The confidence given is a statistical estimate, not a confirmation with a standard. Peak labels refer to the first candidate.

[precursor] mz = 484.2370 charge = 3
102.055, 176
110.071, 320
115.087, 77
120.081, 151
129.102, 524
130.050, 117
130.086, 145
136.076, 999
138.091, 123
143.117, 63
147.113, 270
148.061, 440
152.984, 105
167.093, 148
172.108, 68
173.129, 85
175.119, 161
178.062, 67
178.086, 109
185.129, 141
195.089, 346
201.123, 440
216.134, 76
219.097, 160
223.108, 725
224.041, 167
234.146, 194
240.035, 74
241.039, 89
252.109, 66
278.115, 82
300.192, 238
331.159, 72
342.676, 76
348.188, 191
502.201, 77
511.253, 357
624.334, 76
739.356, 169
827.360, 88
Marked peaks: 110.071 is immonium H, 129.102 is y(1)-H2O, 130.086 is y(1)-NH3, 136.076 is immonium Y, 147.113 is y(1), 167.093 is int. GH-CO, 195.089 is int. GH, 216.134 is y(2)-H2O, 223.108 is a(2), 234.146 is y(2), 252.109 is int. GHG, 278.115 is int. YN, 331.159 is y(3)-NH3, 348.188 is y(3), 502.201 is b(5), 511.253 is y(4), 624.334 is y(5), 739.356 is y(6), 827.360 is b(8)
Candidate: SYGHGPLDIYNSK
Est. probability: 99%
Calculated monoisotopic mass: 1449.6888 Da; Intensity explained: 61%; Cleavages seen: 7 of 12; Source protein: Probable oxidoreductase YyaE (yyaE, P37519); Residues: 149-161; Protein's organism: Bacillus subtilis; Neutral mass: 1449.689 Da; Stretches of unproven order: S1-G5, P6-L7

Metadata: Taxonomy: Bacillus subtilis subsp. subtilis str. 168. The sample: strain: 168. The proteins underwent trypsin digestion. Source instrument: Q Exactive.